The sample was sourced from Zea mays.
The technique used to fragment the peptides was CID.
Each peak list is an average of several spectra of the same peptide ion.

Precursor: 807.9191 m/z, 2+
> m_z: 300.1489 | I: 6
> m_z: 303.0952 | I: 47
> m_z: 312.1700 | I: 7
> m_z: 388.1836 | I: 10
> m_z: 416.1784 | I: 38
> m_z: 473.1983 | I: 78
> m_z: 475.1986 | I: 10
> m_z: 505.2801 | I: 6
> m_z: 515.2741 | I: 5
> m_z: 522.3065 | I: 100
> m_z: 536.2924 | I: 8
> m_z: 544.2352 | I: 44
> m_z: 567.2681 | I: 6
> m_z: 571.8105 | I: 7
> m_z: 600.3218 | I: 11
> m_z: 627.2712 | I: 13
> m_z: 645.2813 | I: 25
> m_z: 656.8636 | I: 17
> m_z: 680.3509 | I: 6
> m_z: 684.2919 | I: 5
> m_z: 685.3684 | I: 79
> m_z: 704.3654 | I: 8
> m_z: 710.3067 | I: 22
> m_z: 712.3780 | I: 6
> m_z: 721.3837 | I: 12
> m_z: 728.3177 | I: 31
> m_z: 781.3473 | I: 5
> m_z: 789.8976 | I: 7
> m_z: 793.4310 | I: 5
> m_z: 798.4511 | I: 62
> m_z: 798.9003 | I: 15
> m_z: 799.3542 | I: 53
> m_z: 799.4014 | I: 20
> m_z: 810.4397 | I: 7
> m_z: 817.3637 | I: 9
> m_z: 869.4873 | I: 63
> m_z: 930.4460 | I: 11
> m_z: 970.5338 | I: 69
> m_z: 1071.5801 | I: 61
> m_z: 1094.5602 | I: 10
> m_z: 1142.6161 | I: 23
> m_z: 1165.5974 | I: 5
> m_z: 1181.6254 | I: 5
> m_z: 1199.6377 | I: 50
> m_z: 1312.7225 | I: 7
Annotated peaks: 312.1700 (y(2)), 522.3065 (y(4)), 685.3684 (y(5)), 798.4511 (y(6)), 869.4873 (y(7)), 970.5338 (y(8)), 1071.5801 (y(9)), 536.2924 (y(9) 2+), 1142.6161 (y(10)), 571.8105 (y(10) 2+), 1199.6377 (y(11)), 600.3218 (y(11) 2+), 1312.7225 (y(12)), 656.8636 (y(12) 2+), 721.3837 (y(13) 2+), 303.0952 (b(2)), 416.1784 (b(3)), 473.1983 (b(4)), 544.2352 (b(5)), 645.2813 (b(6)), 817.3637 (b(8)), 930.4460 (b(9)), 505.2801 (y(4)-NH3), 1181.6254 (y(11)-H2O), 712.3780 (y(13)-H2O 2+), 627.2712 (b(6)-H2O), 728.3177 (b(7)-H2O), 799.3542 (b(8)-H2O), 388.1836 (a(3)), 798.9003 (prec-H2O 2+), 799.4014 (prec-NH3 2+), 300.1489 (internal ELG)
ID: [Acetyl]-MELGATTALYPLHR
Match probability: 99%
Runners-up: none close
Elemental formula: C72H115N19O21S | Theoretical neutral mass: 1613.8236 Da | Explained intensity: 91%